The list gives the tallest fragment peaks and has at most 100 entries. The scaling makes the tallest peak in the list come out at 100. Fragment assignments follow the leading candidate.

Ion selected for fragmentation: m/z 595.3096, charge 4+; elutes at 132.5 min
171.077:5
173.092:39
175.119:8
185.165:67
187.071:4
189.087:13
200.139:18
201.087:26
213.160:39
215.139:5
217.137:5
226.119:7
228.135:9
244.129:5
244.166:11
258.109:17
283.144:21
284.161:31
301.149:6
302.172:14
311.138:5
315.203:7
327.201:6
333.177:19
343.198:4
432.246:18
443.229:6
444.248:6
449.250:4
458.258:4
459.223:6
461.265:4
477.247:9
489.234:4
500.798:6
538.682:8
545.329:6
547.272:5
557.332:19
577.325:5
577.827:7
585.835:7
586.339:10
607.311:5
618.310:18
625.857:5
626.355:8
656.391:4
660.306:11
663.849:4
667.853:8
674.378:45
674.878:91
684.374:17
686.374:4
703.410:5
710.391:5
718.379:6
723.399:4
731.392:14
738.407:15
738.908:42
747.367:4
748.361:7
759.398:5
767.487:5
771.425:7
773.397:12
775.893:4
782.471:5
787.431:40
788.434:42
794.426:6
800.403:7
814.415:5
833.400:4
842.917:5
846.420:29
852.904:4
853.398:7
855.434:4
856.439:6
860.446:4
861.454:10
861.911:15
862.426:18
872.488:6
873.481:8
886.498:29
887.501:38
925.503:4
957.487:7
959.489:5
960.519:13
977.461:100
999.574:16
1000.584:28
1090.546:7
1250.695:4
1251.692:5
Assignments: 244.166 [y2] | 315.203 [y3] | 444.248 [y4] | 686.374 [y6] | 800.403 [y7] | 667.853 [y11(2+)] | 718.379 [y12(2+)] | 775.893 [y13(2+)] | 833.400 [y14(2+)] | 861.911 [y15(2+)] | 244.129 [b2] | 173.092 [b3(2+)] | 458.258 [b4] | 557.332 [b5] | 656.391 [b6] | 852.904 [y15-H2O(2+)] | 853.398 [y15-NH3(2+)] | 226.119 [b2-H2O] | 959.489 [b17-NH3(2+)]
Best match: KDTLVVGDDTFTTK(cam)NLEEAPK
Reliability: long shot
Lower-ranked matches: none found
Measured neutral mass: 2377.209 Da

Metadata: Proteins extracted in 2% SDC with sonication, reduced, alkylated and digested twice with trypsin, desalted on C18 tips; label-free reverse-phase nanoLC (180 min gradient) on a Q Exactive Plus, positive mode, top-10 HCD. Sample conditions: organism: Synechococcus; treatment: cyanophage infection. The peptides come from proteins digested with trypsin. MS2 fragmentation method: HCD.